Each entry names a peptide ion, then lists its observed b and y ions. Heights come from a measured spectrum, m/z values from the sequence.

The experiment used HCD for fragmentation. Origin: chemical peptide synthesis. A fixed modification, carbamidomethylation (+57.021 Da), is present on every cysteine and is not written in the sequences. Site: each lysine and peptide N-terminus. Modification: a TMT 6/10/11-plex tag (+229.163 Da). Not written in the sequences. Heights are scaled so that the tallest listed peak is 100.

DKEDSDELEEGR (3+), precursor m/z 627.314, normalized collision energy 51
175.119, 63 y1
232.140, 100 y2
345.197, 46 b1
351.731, 4 b2 2+
361.183, 42 y3
416.252, 7 b3 2+
473.766, 43 b4 2+
490.226, 11 y4
517.282, 6 b5 2+
574.795, 84 b6 2+
603.310, 23 y5
639.317, 12 b7 2+
732.352, 29 y6
847.379, 4 y7
934.411, 18 y8
946.525, 2 b4
1049.438, 4 y9
1148.583, 4 b6
1178.481, 1 y10

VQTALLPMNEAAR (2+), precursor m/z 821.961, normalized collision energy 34
175.119, 46 y1
246.156, 6 y2
317.193, 35 y3
329.239, 92 b1
446.236, 6 y4
457.297, 48 b2
558.345, 31 b3
560.279, 4 y5
629.382, 48 b4
742.466, 81 b5
788.372, 66 y7
855.550, 100 b6
901.456, 26 y8
1014.540, 20 y9
1085.577, 21 y10
1186.625, 24 y11
1314.683, 39 y12
1326.729, 6 b10
1468.803, 6 b12

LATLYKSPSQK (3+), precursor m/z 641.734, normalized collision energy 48
343.254, 100 b1
376.276, 60 y1
414.291, 81 b2
504.334, 22 y2
515.339, 100 b3
591.366, 18 y3
628.423, 47 b4
688.419, 65 y4
775.451, 33 y5
791.486, 21 b5

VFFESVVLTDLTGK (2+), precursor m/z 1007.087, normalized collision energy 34
329.239, 100 b1
376.276, 26 y1
433.297, 53 y2
476.307, 67 b2
534.345, 41 y3
623.375, 36 b3
647.429, 87 y4
752.418, 63 b4
762.456, 34 y5
839.450, 53 b5
863.504, 48 y6
938.518, 60 b6
976.588, 66 y7
1037.587, 64 b7
1075.656, 55 y8
1150.671, 32 b8
1174.724, 16 y9
1251.719, 10 b9
1261.756, 30 y10
1366.746, 32 b10
1390.799, 17 y11
1479.830, 6 b11
1537.867, 15 y12
1580.877, 4 b12
1684.936, 21 y13

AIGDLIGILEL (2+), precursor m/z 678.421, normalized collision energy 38
132.102, 5 y1
261.145, 3 y2
301.207, 6 b1
374.229, 3 y3
414.291, 6 b2
471.313, 2 b3
586.340, 45 b4
699.424, 57 b5
812.508, 19 b6
869.529, 100 b7
982.613, 20 b8
1095.698, 2 b9

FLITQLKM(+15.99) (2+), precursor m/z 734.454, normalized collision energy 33
377.239, 56 b1
490.323, 56 b2
523.311, 14 y2
603.407, 50 b3
636.395, 10 y3
651.931, 100 b7 2+
704.454, 18 b4
764.454, 8 y4
832.513, 15 b5
865.501, 27 y5
945.597, 17 b6
978.586, 18 y6
1091.670, 15 y7

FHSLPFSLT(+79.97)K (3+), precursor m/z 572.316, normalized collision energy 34
257.652, 18 b2 2+
301.168, 45 b3 2+
335.691, 3 y3 2+
357.710, 34 b4 2+
376.276, 91 y1
377.239, 7 b1
379.207, 3 y4 2+
406.237, 19 b5 2+
479.771, 10 b6 2+
501.267, 41 y6 2+
514.298, 39 b2
557.290, 8 y2
601.330, 80 b3
714.414, 100 b4
757.406, 16 y4
958.535, 3 b6
1001.527, 5 y6

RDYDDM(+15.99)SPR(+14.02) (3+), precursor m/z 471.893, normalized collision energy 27
189.135, 7 y1
251.153, 29 b2 2+
260.631, 2 y4 2+
286.187, 10 y2
318.145, 2 y5 2+
332.684, 2 b3 2+
373.219, 12 y3
390.198, 69 b4 2+
447.711, 100 b5 2+
520.255, 34 y4
521.229, 10 b6 2+
564.745, 11 b7 2+
613.271, 3 b8 2+
635.282, 16 y5
750.309, 2 y6
913.372, 2 y7

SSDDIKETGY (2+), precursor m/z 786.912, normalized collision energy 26
317.202, 15 b1
404.234, 6 b2
519.261, 66 b3
552.819, 25 b6 2+
617.340, 77 b7 2+
634.288, 100 b4
667.864, 56 b8 2+
696.375, 44 b9 2+
747.372, 13 b5
826.451, 18 y5
939.535, 76 y6
1054.562, 50 y7
1169.589, 7 y8
1256.621, 12 y9

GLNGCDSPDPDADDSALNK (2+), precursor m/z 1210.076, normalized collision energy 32
287.192, 7 b1
376.276, 22 y1
400.276, 13 b2
490.319, 27 y2
514.319, 15 b3
571.340, 5 b4
603.403, 15 y3
674.440, 8 y4
731.371, 7 b5
743.865, 1 y12 2+
761.472, 47 y5
846.398, 97 b6
876.499, 28 y6
933.430, 27 b7
991.526, 6 y7
1062.563, 33 y8
1145.509, 100 b9
1177.590, 1 y9
1274.643, 75 y10
1357.589, 13 b11
1389.670, 2 y11
1428.626, 1 b12
1486.722, 7 y12
1543.653, 4 b13
1573.754, 10 y13
1658.680, 4 b14

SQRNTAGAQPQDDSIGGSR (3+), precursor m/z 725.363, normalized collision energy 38
175.119, 10 y1
301.185, 7 b3 2+
358.206, 5 b4 2+
376.194, 16 y4
408.730, 5 b5 2+
467.715, 4 y9 2+
472.759, 11 b7 2+
489.278, 6 y5
508.278, 17 b8 2+
516.241, 32 y10 2+
572.307, 100 b9 2+
576.310, 57 y6
684.863, 10 b11 2+
691.337, 40 y7
742.376, 20 b12 2+
799.890, 33 b13 2+
806.364, 27 y8
843.406, 18 b14 2+
899.948, 4 b15 2+
934.422, 12 y9
1000.485, 7 b18 2+
1015.548, 10 b8
1031.475, 64 y10
1143.607, 15 b9